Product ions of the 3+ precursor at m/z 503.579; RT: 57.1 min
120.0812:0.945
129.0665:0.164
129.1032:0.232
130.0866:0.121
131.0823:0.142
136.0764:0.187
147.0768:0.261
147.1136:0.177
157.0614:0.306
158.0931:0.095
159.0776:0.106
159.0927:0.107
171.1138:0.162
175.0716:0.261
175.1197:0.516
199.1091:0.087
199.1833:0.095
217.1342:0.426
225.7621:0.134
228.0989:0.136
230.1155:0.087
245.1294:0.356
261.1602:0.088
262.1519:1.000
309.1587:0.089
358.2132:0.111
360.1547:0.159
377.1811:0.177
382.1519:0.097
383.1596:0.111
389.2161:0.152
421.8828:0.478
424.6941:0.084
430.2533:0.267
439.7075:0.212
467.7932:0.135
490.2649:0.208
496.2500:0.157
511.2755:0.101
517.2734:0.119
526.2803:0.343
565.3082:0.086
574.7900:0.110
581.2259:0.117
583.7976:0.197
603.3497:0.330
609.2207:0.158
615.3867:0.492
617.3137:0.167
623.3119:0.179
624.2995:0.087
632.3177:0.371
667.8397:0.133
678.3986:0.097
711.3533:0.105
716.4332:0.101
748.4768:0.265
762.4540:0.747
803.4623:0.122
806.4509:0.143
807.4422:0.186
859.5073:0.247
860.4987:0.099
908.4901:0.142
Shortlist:
1) SSAPDLPSLLLDSR plus a calcium ion in place of two protons (+37.947 Da), site not determined - 0.90
Neutral mass: 1507.715 Da
Ions assigned:
147.0768: a2+
157.0614: b2-H2O+
158.0931: y1-NH3+
175.0716: b2+
175.1197: y1+
228.0989: b3-H2O+
262.1519: y2+
360.1547: y3-NH3+
377.1811: y3+
421.8828: y11+++
490.2649: y4+
574.7900: y10-H2O++
581.2259: a6+
583.7976: y10++
603.3497: y5+
609.2207: b6+
623.3119: y11-H2O++
632.3177: y11++
667.8397: y12++
711.3533: y13++
716.4332: y6+
803.4623: y7+

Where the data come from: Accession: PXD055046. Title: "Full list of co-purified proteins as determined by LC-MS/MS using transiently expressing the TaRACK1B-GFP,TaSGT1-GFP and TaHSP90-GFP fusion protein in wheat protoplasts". The biological material was derived from Triticum aestivum. Sample conditions: material: protoplasts; genotype: transient expression of TaSGT1-GFP; treatment: bait TaSGT1-GFP; time: 16 h after transfection; extract: immunoprecipitation eluate. The protease here was trypsin. Frag. method: HCD.